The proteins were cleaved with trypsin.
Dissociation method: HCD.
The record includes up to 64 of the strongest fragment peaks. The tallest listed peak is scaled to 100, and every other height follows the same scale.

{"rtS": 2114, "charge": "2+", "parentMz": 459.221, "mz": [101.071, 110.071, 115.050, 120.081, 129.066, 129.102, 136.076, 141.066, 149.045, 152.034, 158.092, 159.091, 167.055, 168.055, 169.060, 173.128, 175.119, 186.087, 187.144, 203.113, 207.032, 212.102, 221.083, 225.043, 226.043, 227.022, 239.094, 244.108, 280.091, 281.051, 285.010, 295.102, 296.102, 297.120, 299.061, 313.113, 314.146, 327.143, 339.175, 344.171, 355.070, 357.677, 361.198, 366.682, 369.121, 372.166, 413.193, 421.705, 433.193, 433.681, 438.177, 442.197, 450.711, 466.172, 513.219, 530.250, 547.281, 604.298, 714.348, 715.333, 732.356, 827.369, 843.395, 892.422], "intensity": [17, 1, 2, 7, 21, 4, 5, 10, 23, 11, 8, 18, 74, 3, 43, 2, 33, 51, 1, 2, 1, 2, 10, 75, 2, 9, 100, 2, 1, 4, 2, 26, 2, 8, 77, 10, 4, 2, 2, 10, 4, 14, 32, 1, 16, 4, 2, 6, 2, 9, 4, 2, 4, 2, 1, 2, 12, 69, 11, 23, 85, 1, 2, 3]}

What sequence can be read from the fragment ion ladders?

The neutral mass calculated from the precursor m/z 459.221 and charge 2+ is 916.427 Da.

In the y series, reading runs from the C-terminus and begins at water plus a proton (19.018):
y1 175.119: +156.101 = R
y2 361.198: +186.079 = W
y3 547.281: +186.083 = W
y4 604.298: +57.017 = G
y5 732.356: +128.058 = Q
The whole peptide (MH+) lies 185.08 above the last y ion, matching a gap, perhaps A + N, or G + Q

b ions read from the N-terminal end; the starting point is a proton (1.007):
b2 186.087: +185.080 = a gap, perhaps A + N, or G + Q
b3 314.146: +128.059 = Q

So far the sequence reads <185.080>QGWWR, with masses in place of the unread parts.

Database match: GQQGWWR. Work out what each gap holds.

- GQ: calculated 185.080, observed 185.080
Peptide mass: 916.430 Da (calculated).

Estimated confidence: 0.99
Peak identities:
101.071  imm(Q)
158.092  a2
159.091  imm(W)
169.060  b2-NH3
175.119  y1
186.087  b2
244.108  internal GW
297.120  b3-NH3
314.146  b3
344.171  y2-NH3
361.198  y2
366.682  y5++
372.166  internal QGW
450.711  parent-NH3++
530.250  y3-NH3
547.281  y3
604.298  y4
715.333  y5-NH3
732.356  y5
843.395  y6-NH3